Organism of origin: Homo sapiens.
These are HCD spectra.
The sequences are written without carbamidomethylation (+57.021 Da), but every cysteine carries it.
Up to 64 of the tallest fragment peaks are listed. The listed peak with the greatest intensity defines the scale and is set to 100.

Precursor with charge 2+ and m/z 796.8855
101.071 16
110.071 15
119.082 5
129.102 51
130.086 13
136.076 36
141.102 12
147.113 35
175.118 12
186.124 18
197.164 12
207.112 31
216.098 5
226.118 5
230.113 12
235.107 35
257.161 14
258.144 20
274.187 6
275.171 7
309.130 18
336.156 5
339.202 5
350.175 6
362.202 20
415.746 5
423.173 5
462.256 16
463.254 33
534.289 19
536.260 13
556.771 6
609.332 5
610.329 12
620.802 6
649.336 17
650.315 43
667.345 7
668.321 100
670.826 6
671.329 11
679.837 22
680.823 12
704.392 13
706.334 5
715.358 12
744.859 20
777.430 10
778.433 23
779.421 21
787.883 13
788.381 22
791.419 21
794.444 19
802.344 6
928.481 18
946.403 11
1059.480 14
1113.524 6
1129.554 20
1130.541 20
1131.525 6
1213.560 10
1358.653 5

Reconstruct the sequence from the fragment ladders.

The 2+ precursor at m/z 796.8855 corresponds to a neutral mass of 1591.756 Da.

y ions read from the C-terminal end; the starting point is water plus a proton (19.018):
y1 147.113: +128.095 = K
y2 275.171: +128.058 = Q
y3 362.202: +87.031 = S
y4 463.254: +101.052 = T
y5 534.289: +71.035 = A
y7 704.392: +170.103 = a gap (could be A + V, or G + L/I, in either order)
y8 791.419: +87.027 = S
y9 928.481: +137.062 = H
y11 1129.554: +201.073 = a gap (could be N + S, in either order)
y13 1358.653: +229.099 = a gap (could be Q + T, in either order)
Subtract the last y ion from the whole peptide (MH+): 234.11 = a gap (could be A + Y, or F + S, or H + P, in either order)

b series from the N-terminal end, starting value H+ (1.007):
b2 235.107: +234.100 = a gap (could be A + Y, or F + S, or H + P, in either order)
b3 336.156: +101.049 = T
b? 802.344: +466.188 = a gap of unknown composition
b? 946.403: +144.059 = a gap (could be G + S, in either order)
b? 1059.480: +113.077 = L/I

Joining the ladders at b 336.156 and y 1129.554: 128.06 = Q
Joining the ladders at b 946.403 and y 704.392: 57.02 = G

What the steps support is {234.100}TQ{201.073}HSGLATSQK; they leave the rest open. Any L could be I.

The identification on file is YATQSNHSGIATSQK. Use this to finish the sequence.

234.100: YA, 234.100 by calculation
201.073: SN, 201.075 by calculation
Its calculated mass is 1591.759 Da, and the precursor gives 1591.756.

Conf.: near certain, 99%
Ions assigned:
y1 +K	147.113
y2 +Q	275.171
y3 +S	362.202
y4 +T	463.254
y5 +A	534.289
y7 +GI	704.392
y8 +S	791.419
y9 +H	928.481
y11 +SN	1129.554
y13 +TQ	1358.653
y13 2+	679.837
y14 2+ +A	715.358
b2 +YA	235.107
b3 +T	336.156
b7	802.344
b9 +SG	946.403
b10 +I	1059.480
b11 +A	1130.541
y1-H2O	129.102
y1-NH3	130.086
y2-H2O	257.161
y2-NH3	258.144
y12-NH3 2+	620.802
y13-H2O 2+	670.826
y13-NH3 2+	671.329
b12-H2O	1213.560
a2	207.112
precursor-H2O 2+	787.883
precursor-NH3 2+	788.381
internal QS	216.098
internal TQ	230.113
Q immonium	101.071
H immonium	110.071
Y immonium	136.076